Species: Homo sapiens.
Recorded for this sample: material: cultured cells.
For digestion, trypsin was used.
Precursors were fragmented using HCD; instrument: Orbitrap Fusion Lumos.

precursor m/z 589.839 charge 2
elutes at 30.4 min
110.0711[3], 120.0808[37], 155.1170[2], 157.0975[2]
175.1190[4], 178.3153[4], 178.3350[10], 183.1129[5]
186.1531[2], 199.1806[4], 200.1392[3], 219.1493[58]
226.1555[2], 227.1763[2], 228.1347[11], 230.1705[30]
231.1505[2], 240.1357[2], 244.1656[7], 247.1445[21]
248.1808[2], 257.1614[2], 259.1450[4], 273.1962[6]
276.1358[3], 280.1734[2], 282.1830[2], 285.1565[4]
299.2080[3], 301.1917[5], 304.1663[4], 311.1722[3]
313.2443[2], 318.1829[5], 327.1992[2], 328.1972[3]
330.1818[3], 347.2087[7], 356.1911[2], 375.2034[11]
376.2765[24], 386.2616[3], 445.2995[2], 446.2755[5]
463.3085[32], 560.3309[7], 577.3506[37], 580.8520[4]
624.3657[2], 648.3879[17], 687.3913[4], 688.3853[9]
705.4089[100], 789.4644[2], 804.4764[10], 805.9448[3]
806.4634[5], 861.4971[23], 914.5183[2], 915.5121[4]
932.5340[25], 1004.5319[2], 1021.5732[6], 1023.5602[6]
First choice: FVAGVGANSK(+229.16) 99%
Modifications: a TMT 6/10/11-plex tag on K10
Molecular formula: C50[13C]4H88N13[15N]O15
Monoisotopic mass: 1177.6658 Da
Share of listed intensity explained: 78%
Protein: GTP-binding protein 10 (GTPBP10, A4D1E9)
Precursor neutral mass: 1177.663 Da
Assigned peaks:
y1 376.2765
y2 463.3085
y3 577.3506
y4 648.3879
y5 705.4089
y6 804.4764
y7 861.4971
y8 932.5340
b2 247.1445
b3 318.1829
b4 375.2034
y2-H2O 445.2995
y2-NH3 446.2755
y3-NH3 560.3309
y5-H2O 687.3913
y5-NH3 688.3853
y8-H2O 914.5183
y8-NH3 915.5121
a2 219.1493
a4 347.2087
internal GV 157.0975
internal VAG 228.1347
internal AGVG 285.1565
immonium F 120.0808
cleaved tag 230.1705